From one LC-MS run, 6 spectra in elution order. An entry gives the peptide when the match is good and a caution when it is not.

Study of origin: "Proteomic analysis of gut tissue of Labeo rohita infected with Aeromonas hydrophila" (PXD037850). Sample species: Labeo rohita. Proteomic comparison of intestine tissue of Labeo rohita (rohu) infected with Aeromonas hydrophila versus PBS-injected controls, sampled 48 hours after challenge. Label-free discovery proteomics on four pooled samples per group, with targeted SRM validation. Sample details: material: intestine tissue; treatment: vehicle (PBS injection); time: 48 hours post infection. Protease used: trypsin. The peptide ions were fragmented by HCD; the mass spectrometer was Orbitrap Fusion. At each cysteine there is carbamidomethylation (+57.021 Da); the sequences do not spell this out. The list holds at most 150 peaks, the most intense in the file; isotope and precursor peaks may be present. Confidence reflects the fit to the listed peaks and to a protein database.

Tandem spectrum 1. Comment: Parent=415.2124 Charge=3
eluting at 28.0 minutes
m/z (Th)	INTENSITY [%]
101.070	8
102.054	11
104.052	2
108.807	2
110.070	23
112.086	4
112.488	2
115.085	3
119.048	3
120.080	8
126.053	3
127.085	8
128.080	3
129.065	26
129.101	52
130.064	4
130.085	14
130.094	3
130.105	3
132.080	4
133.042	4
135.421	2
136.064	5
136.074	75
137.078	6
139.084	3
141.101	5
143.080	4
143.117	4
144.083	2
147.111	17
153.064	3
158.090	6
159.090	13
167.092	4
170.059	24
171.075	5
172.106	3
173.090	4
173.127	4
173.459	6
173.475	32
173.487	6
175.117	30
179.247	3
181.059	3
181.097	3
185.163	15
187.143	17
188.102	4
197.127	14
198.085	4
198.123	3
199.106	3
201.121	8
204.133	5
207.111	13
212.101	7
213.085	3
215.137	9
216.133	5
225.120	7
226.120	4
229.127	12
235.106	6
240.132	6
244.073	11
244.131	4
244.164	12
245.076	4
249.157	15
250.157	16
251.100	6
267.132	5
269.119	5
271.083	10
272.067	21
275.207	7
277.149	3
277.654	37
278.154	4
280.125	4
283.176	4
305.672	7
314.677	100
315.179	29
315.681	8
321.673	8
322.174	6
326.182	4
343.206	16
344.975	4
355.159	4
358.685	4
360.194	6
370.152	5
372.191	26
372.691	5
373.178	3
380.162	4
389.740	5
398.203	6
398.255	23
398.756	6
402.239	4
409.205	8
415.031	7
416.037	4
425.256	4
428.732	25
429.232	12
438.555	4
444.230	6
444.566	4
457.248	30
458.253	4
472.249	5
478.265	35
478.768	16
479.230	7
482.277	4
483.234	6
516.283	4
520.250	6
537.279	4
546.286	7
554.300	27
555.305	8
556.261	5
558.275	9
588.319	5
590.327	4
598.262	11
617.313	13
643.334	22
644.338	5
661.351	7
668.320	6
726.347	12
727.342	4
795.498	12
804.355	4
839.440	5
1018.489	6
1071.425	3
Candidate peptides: {"QCVIDERPAR": "99%"}
Fragment ions:
- a1, 101.070
- immonium E, 102.054
- immonium R-NH3, 112.086
- immonium C(cam), 133.042
- y1-NH3, 158.090
- y3²⁺, 172.106
- y1, 175.117
- y2-NH3, 229.127
- y4²⁺, 250.157
- b2-H2O, 271.083
- b2-NH3, 272.067
- y5-H2O²⁺, 305.672
- y5²⁺, 314.677
- y5²⁺ iso1, 315.179
- y5²⁺ iso2, 315.681
- y3-NH3, 326.182
- y3, 343.206
- b3-H2O, 370.152
- y6²⁺, 372.191
- y6²⁺ iso1, 372.691
- p-H2O³⁺, 409.205
- y7²⁺, 428.732
- y7²⁺ iso1, 429.232
- y8²⁺, 478.265
- y8²⁺ iso1, 478.768
- y4-NH3, 482.277
- b4-H2O, 483.234
- y9²⁺, 558.275
- b5-H2O, 598.262
- y6-NH3, 726.347

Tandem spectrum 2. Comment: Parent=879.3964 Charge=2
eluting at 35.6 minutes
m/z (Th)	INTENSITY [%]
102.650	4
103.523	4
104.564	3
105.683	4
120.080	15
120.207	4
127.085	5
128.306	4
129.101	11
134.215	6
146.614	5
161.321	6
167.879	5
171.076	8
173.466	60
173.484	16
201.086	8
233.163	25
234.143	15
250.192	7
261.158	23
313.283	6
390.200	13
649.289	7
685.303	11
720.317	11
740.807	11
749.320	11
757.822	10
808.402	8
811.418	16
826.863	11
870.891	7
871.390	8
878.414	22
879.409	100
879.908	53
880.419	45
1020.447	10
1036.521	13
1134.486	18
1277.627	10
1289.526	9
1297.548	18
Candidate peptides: {"FLEAYNDGKQNDESK": "90%"}
Fragment ions:
- immonium F, 120.080
- y1-H2O, 129.101
- internal-EA, 201.086
- a2, 233.163
- y2, 234.143
- b2, 261.158
- b3, 390.200
- y11²⁺, 649.289
- y6, 720.317
- y13-NH3²⁺, 740.807
- y13²⁺, 749.320
- p-NH3²⁺, 870.891
- p-NH3²⁺ iso1, 871.390
- y9, 1020.447
- y10, 1134.486
- y11, 1297.548

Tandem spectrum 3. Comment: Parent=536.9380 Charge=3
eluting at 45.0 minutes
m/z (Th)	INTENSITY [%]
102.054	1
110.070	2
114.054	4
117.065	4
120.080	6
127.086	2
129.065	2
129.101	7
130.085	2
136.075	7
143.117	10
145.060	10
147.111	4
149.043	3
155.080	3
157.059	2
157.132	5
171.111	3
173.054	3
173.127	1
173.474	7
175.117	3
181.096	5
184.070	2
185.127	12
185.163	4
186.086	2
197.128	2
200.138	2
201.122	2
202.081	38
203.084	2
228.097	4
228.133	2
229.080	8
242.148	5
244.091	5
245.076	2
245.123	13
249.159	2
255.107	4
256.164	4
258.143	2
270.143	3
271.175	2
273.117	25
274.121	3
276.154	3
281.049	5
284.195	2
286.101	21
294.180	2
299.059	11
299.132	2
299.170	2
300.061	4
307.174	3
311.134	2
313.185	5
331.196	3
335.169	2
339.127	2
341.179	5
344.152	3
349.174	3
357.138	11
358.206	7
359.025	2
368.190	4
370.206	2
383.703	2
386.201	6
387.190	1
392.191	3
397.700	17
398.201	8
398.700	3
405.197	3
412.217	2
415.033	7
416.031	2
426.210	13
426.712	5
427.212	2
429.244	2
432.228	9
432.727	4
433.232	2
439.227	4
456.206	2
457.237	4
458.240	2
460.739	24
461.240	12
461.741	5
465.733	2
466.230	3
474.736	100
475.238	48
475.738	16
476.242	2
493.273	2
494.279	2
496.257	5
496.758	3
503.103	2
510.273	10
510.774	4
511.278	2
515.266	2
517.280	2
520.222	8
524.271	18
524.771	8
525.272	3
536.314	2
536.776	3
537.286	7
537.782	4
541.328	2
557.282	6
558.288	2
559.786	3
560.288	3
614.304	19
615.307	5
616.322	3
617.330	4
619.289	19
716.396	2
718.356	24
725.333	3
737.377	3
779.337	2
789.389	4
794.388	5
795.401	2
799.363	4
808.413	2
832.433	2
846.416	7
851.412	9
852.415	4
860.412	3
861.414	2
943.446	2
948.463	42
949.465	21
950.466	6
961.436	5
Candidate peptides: {"KPSPHNGSVSGALDDK": "70%", "none of these": "30%"}
Fragment ions:
- immonium H, 110.070
- y1-H2O, 129.101
- y1-NH3, 130.085
- y1, 147.111
- internal-GAL, 242.148
- b3, 313.185
- y10-H2O²⁺, 465.733
- y10-NH3²⁺, 466.230
- y10²⁺, 474.736
- y10²⁺ iso1, 475.238
- y10²⁺ iso2, 475.738
- y10²⁺ iso3, 476.242
- b10²⁺, 496.257
- b10²⁺ iso1, 496.758
- b12²⁺, 560.288
- b7, 718.356
- y10, 948.463
- y10 iso1, 949.465
- y10 iso2, 950.466

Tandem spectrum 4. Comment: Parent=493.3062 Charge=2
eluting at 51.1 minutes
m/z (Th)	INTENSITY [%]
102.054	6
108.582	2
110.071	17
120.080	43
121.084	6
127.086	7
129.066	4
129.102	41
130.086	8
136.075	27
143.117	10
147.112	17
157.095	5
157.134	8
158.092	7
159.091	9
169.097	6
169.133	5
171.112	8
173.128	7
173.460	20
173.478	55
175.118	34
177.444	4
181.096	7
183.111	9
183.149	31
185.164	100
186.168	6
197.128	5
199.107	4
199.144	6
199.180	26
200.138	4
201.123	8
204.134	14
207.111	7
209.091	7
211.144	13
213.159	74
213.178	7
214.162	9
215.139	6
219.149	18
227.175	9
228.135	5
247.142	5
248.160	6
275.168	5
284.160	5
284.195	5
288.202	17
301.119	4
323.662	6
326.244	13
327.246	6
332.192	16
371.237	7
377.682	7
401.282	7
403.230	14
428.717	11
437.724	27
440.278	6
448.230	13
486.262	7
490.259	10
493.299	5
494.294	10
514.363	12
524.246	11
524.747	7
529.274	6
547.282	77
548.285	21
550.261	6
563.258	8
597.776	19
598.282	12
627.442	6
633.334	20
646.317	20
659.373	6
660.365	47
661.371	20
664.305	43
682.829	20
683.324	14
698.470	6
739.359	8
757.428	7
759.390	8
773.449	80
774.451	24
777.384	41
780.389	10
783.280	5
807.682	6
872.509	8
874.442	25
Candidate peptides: {"LVLLGSAGAGK": "99%"}
Fragment ions:
- y1-H2O, 129.102
- y1-NH3, 130.086
- y1, 147.112
- a2, 185.164
- a2 iso1, 186.168
- y2, 204.134
- b2, 213.159
- b2 iso1, 214.162
- y3, 275.168
- internal-LLG, 284.195
- b3, 326.244
- b3 iso1, 327.246
- y4, 332.192
- y5, 403.230
- y6, 490.259
- y7-H2O, 529.274
- y7, 547.282
- y7 iso1, 548.285
- y8, 660.365
- y8 iso1, 661.371
- y9, 773.449
- y9 iso1, 774.451
- y10, 872.509

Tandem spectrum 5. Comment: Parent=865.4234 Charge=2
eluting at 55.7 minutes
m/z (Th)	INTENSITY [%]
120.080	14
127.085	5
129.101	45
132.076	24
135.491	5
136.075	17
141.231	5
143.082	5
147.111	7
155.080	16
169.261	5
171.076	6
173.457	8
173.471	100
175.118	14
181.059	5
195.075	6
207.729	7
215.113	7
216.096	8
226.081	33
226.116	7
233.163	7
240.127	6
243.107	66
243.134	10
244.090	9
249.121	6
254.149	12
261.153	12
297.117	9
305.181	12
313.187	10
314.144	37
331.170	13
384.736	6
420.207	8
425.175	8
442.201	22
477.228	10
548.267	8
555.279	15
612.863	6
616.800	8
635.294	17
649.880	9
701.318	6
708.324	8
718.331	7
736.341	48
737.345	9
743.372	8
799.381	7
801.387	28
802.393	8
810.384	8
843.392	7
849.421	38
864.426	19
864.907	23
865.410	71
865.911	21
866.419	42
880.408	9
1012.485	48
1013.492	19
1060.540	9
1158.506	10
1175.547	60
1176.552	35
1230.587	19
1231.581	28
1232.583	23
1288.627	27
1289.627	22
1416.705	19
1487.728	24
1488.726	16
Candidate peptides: {"NQAQLYYITSQDTGK": "99%"}
Fragment ions:
- y1-H2O, 129.101
- immonium Y, 136.075
- y1, 147.111
- a2, 215.113
- internal-SQ, 216.096
- b2-NH3, 226.081
- b2, 243.107
- internal-QD, 244.090
- b3-NH3, 297.117
- y3, 305.181
- internal-AQL, 313.187
- b3, 314.144
- y4, 420.207
- b4-NH3, 425.175
- b4, 442.201
- y5, 548.267
- b5, 555.279
- y6, 635.294
- b6-NH3, 701.318
- y7-H2O, 718.331
- y7, 736.341
- y7 iso1, 737.345
- y14-H2O²⁺, 799.381
- y8, 849.421
- p²⁺, 865.410
- p²⁺ iso1, 865.911
- p²⁺ iso2, 866.419
- y9, 1012.485
- y9 iso1, 1013.492
- y10-NH3, 1158.506
- y10, 1175.547
- y10 iso1, 1176.552
- y11, 1288.627
- y11 iso1, 1289.627
- y12, 1416.705
- y13, 1487.728
- y13 iso1, 1488.726

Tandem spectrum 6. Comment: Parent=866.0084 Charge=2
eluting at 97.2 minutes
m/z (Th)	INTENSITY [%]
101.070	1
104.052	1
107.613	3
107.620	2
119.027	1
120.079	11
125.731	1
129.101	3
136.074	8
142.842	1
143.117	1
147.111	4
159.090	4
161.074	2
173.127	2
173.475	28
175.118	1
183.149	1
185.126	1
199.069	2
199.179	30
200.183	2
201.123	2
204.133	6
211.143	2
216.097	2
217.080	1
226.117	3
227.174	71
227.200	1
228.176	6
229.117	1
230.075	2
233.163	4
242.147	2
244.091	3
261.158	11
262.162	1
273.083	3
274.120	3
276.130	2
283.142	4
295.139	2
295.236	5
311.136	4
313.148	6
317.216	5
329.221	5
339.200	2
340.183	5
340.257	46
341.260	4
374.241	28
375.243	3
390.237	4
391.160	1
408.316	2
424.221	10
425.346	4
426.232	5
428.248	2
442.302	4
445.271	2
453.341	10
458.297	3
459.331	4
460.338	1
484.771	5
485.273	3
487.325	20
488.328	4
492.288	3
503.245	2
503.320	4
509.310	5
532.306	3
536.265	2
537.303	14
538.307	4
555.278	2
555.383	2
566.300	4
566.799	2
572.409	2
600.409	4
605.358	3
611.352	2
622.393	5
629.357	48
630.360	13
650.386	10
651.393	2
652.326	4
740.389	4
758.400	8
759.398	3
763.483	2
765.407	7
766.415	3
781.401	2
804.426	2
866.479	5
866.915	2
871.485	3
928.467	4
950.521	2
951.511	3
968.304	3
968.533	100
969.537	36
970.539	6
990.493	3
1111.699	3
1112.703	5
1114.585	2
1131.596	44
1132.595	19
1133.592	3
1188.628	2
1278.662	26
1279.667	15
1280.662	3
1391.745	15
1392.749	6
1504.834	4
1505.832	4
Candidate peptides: {"ILILFYPLEPSQIGK": "99%"}
Fragment ions:
- immonium Q, 101.070
- immonium F, 120.079
- y1-H2O, 129.101
- immonium Y, 136.074
- y1, 147.111
- internal-PL-CO, 183.149
- a2, 199.179
- a2 iso1, 200.183
- y2, 204.133
- internal-PL, 211.143
- internal-SQ, 216.097
- b2, 227.174
- b2 iso1, 228.176
- internal-LF-CO, 233.163
- internal-QI, 242.147
- internal-LF, 261.158
- internal-LF iso1, 262.162
- internal-FY-CO, 283.142
- internal-PSQ-H2O, 295.139
- internal-FY, 311.136
- internal-PSQ, 313.148
- y3, 317.216
- internal-PLE, 340.183
- b3, 340.257
- b3 iso1, 341.260
- internal-ILF, 374.241
- internal-ILF iso1, 375.243
- internal-LFY, 424.221
- a4, 425.346
- internal-PSQI, 426.232
- y4-NH3, 428.248
- y4, 445.271
- b4, 453.341
- y9²⁺, 484.771
- y9²⁺ iso1, 485.273
- internal-LILF, 487.325
- internal-LILF iso1, 488.328
- internal-YPLE, 503.245
- y5, 532.306
- internal-ILFY, 537.303
- internal-ILFY iso1, 538.307
- y10²⁺, 566.300
- y10²⁺ iso1, 566.799
- a5, 572.409
- b5, 600.409
- y6-H2O, 611.352
- y6, 629.357
- y6 iso1, 630.360
- internal-PLEPSQ, 652.326
- y7-H2O, 740.389
- y7, 758.400
- y7 iso1, 759.398
- y8, 871.485
- y9-H2O, 950.521
- y9-NH3, 951.511
- y9, 968.533
- y9 iso1, 969.537
- y9 iso2, 970.539
- y10, 1131.596
- y10 iso1, 1132.595
- y10 iso2, 1133.592
- y11, 1278.662
- y11 iso1, 1279.667
- y11 iso2, 1280.662
- y12, 1391.745
- y12 iso1, 1392.749
- y13, 1504.834
- y13 iso1, 1505.832